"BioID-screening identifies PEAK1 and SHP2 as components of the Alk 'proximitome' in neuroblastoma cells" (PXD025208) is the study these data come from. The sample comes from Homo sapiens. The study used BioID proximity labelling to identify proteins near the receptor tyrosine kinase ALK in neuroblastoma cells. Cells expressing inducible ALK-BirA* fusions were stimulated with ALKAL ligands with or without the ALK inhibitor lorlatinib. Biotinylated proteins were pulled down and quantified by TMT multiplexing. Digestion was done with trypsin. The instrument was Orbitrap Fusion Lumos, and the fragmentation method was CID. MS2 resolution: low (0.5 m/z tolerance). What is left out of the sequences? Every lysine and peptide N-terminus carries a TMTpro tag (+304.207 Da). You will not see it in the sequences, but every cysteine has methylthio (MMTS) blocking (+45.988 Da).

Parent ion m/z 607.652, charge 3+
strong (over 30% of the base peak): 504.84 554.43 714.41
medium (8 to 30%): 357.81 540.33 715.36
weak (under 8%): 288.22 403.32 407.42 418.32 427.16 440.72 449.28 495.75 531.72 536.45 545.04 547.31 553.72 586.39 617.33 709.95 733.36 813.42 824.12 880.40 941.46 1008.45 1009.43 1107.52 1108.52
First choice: IEGEM[Oxidation]QVPDVDIR, probability 99%
Modifications: oxidation on M5
Elemental formula: C71[13C]7H130N18[15N]2O27S
Matched intensity: 84%
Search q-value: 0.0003
From protein: Neuroblast differentiation-associated protein AHNAK (AHNAK, Q09666)
Location: 1092-1104
Order not fixed by the main ion series: G3-E4, D9-V10, I12-R13
Assigned peaks: 288.22 y(2); 357.81 y(6)^2; 403.32 y(3); 407.42 y(7)^2; 418.32 b(1); 440.72 b(5)^2; 495.75 b(6)-18^2; 504.84 b(6)^2; 547.31 b(2); 554.43 b(7)^2; 617.33 y(5); 709.95 b(10)^2; 714.41 y(6); 733.36 b(4); 813.42 y(7); 880.40 b(5); 941.46 y(8); 1008.45 b(6); 1009.43 b(6) isotope; 1107.52 b(7); 1108.52 b(7) isotope